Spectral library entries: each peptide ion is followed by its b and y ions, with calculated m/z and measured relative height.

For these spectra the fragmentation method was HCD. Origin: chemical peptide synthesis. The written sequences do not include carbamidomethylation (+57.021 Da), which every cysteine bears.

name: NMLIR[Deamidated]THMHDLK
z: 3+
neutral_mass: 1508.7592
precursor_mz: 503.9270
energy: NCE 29
msms:
  147.113: 22  # y1+
  246.091: 37  # b2+
  260.197: 72  # y2+
  359.175: 24  # b3+
  375.224: 6  # y3+
  390.695: 2  # y6++
  441.219: 24  # y7++
  512.283: 12  # y4+
  519.761: 27  # y8++
  568.279: 15  # b9++
  576.303: 80  # y9++
  625.792: 3  # b10++
  632.845: 100  # y10++
  643.323: 13  # y5+
  698.365: 10  # y11++
  780.382: 14  # y6+
  881.430: 44  # y7+
  1038.515: 5  # y8+

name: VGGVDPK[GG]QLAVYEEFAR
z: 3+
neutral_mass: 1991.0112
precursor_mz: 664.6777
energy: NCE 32
msms:
  157.097: 13  # b2+
  175.119: 11  # y1+
  214.119: 21  # b3+
  246.156: 4  # y2+
  313.187: 9  # b4+
  393.224: 10  # y3+
  407.690: 5  # y6++
  428.214: 24  # b5+
  448.235: 3  # b8++
  522.267: 27  # y4+
  525.267: 3  # b6+
  540.296: 3  # b10++
  651.310: 42  # y5+
  767.405: 11  # b7+
  782.910: 43  # y12++
  814.373: 100  # y6+
  840.423: 3  # y13++
  895.463: 14  # b8+
  913.441: 68  # y7+
  946.979: 5  # y16++
  984.479: 58  # y8+
  1008.547: 4  # b9+
  1079.584: 10  # b10+
  1097.563: 25  # y9+
  1225.621: 14  # y10+

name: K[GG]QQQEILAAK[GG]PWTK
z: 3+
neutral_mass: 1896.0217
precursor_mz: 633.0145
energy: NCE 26
msms:
  147.113: 5  # y1+
  248.160: 7  # y2+
  371.204: 7  # b2+
  378.685: 35  # b5++
  387.219: 7  # y5++
  422.737: 15  # y6++
  434.240: 3  # y3+
  435.227: 31  # b6++
  458.256: 29  # y7++
  491.769: 23  # b7++
  499.262: 7  # b3+
  514.798: 24  # y8++
  527.288: 14  # b8++
  531.293: 93  # y4+
  562.807: 4  # b9++
  571.340: 4  # y9++
  627.321: 19  # b4+
  683.875: 18  # b10++
  756.363: 80  # b5+
  763.920: 2  # y12++
  773.430: 35  # y5+
  825.442: 2  # b12++
  844.468: 70  # y6+
  869.448: 74  # b6+
  875.965: 3  # b13++
  915.505: 100  # y7+
  982.532: 20  # b7+
  1028.589: 59  # y8+
  1053.569: 9  # b8+
  1124.606: 8  # b9+
  1270.715: 2  # y10+

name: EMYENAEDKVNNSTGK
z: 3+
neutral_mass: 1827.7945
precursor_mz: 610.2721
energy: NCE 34
msms:
  147.113: 39  # y1+
  204.134: 55  # y2+
  261.090: 29  # b2+
  305.182: 30  # y3+
  392.214: 28  # y4+
  424.235: 17  # y8++
  481.749: 31  # y9++
  506.257: 21  # y5+
  546.270: 22  # y10++
  581.789: 54  # y11++
  620.300: 86  # y6+
  638.810: 100  # y12++
  703.331: 68  # y13++
  719.368: 57  # y7+
  784.863: 71  # y14++
  847.463: 26  # y8+
  850.383: 13  # y15++
  962.490: 40  # y9+
  1091.533: 28  # y10+
  1162.570: 14  # y11+
  1276.613: 9  # y12+

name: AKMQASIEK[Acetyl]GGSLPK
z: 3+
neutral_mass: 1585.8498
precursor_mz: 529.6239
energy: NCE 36
msms:
  147.113: 13  # y1+
  200.139: 9  # b2+
  244.166: 100  # y2+
  309.157: 1  # b6++
  331.180: 3  # b3+
  357.250: 9  # y3+
  364.719: 11  # y7++
  444.282: 4  # y4+
  459.238: 6  # b4+
  501.303: 16  # y5+
  529.298: 5  # y10++
  530.276: 9  # b5+
  558.325: 93  # y6+
  572.295: 1  # b11++
  617.308: 18  # b6+
  728.430: 39  # y7+
  730.392: 13  # b7+
  857.473: 26  # y8+
  859.434: 12  # b8+
  970.557: 3  # y9+
  1128.626: 1  # y11+

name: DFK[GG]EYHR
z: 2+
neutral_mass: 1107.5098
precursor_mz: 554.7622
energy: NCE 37
msms:
  175.119: 53  # y1+
  263.103: 3  # b2+
  312.178: 29  # y2+
  423.714: 18  # y5++
  475.241: 55  # y3+
  497.249: 11  # y6++
  505.241: 14  # b3+
  604.284: 100  # y4+
  846.422: 50  # y5+
  934.405: 1  # b6+
  993.490: 3  # y6+

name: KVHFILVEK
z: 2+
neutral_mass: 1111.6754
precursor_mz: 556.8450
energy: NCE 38
msms:
  147.113: 100  # y1+
  228.171: 14  # b2+
  276.155: 59  # y2+
  313.195: 11  # b5++
  365.230: 19  # b3+
  369.737: 16  # b6++
  375.224: 38  # y3+
  443.263: 57  # y7++
  488.308: 38  # y4+
  512.298: 35  # b4+
  601.392: 32  # y5+
  625.382: 32  # b5+
  738.466: 38  # b6+
  748.460: 65  # y6+
  837.535: 19  # b7+
  885.519: 41  # y7+
  984.588: 11  # y8+

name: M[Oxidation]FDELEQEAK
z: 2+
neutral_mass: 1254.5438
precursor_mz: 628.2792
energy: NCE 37
msms:
  147.113: 57  # y1+
  218.150: 100  # y2+
  295.111: 64  # b2+
  347.193: 41  # y3+
  410.138: 45  # b3+
  475.251: 57  # y4+
  539.181: 20  # b4+
  604.294: 80  # y5+
  652.265: 5  # b5+
  717.378: 55  # y6+
  846.420: 45  # y7+
  961.447: 75  # y8+
  1108.516: 20  # y9+

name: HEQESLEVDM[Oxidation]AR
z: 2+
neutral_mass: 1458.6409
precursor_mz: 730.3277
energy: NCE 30
msms:
  175.119: 9  # y1+
  246.156: 3  # y2+
  267.109: 100  # b2+
  393.191: 17  # y3+
  395.167: 12  # b3+
  508.218: 8  # y4+
  524.210: 18  # b4+
  607.287: 12  # y5+
  611.242: 8  # b5+
  661.798: 2  # y11++
  724.326: 6  # b6+
  736.329: 15  # y6+
  849.413: 11  # y7+
  853.369: 9  # b7+
  936.445: 17  # y8+
  952.437: 5  # b8+
  1065.488: 17  # y9+
  1067.464: 9  # b9+
  1193.547: 45  # y10+
  1322.589: 18  # y11+

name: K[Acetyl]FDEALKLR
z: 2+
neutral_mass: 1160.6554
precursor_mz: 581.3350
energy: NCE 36
msms:
  175.119: 17  # y1+
  288.203: 11  # y2+
  318.181: 11  # b2+
  365.235: 1  # y6++
  416.298: 13  # y3+
  422.748: 3  # y7++
  433.208: 15  # b3+
  496.282: 4  # y8++
  529.382: 15  # y4+
  562.251: 2  # b4+
  600.419: 29  # y5+
  633.288: 1  # b5+
  729.462: 38  # y6+
  844.489: 100  # y7+
  991.557: 52  # y8+

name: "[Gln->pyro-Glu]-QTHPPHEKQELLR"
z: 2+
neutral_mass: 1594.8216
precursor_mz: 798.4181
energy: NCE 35
msms:
  175.119: 11  # y1+
  288.203: 2  # y2+
  350.146: 48  # b3+
  401.287: 6  # y3+
  447.199: 5  # b4+
  526.796: 30  # y8++
  530.330: 3  # y4+
  575.322: 30  # y9++
  598.278: 1  # b10++
  623.849: 100  # y10++
  654.820: 1  # b11++
  658.388: 6  # y5+
  681.310: 2  # b6+
  692.378: 2  # y11++
  786.483: 13  # y6+
  810.353: 3  # b7+
  915.526: 12  # y7+
  1052.585: 9  # y8+
  1149.637: 24  # y9+
  1195.549: 1  # b10+
  1246.690: 21  # y10+

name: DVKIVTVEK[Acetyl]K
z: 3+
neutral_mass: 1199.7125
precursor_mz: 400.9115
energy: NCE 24
msms:
  147.113: 17  # y1+
  159.113: 11  # y2++
  215.103: 12  # b2+
  273.168: 17  # y4++
  317.218: 42  # y2+
  323.692: 4  # y5++
  328.703: 5  # b6++
  343.198: 5  # b3+
  446.261: 100  # y3+
  456.282: 43  # b4+
  493.816: 27  # y8++
  545.329: 72  # y4+
  555.350: 41  # b5+
  646.377: 45  # y5+
  656.398: 29  # b6+
  745.445: 5  # y6+

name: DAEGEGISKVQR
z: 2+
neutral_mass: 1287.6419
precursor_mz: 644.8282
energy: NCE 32
msms:
  175.119: 18  # y1+
  187.071: 73  # b2+
  303.178: 18  # y2+
  316.114: 27  # b3+
  365.732: 2  # y6++
  373.135: 21  # b4+
  394.243: 24  # y7++
  402.246: 24  # y3+
  458.764: 10  # y8++
  487.275: 62  # y9++
  502.178: 6  # b5+
  530.341: 19  # y4+
  551.796: 51  # y10++
  559.199: 12  # b6+
  587.315: 32  # y11++
  617.373: 100  # y5+
  672.284: 4  # b7+
  730.457: 19  # y6+
  787.478: 92  # y7+
  916.521: 20  # y8+
  973.543: 63  # y9+
  986.479: 3  # b10+
  1102.585: 15  # y10+
  1114.537: 2  # b11+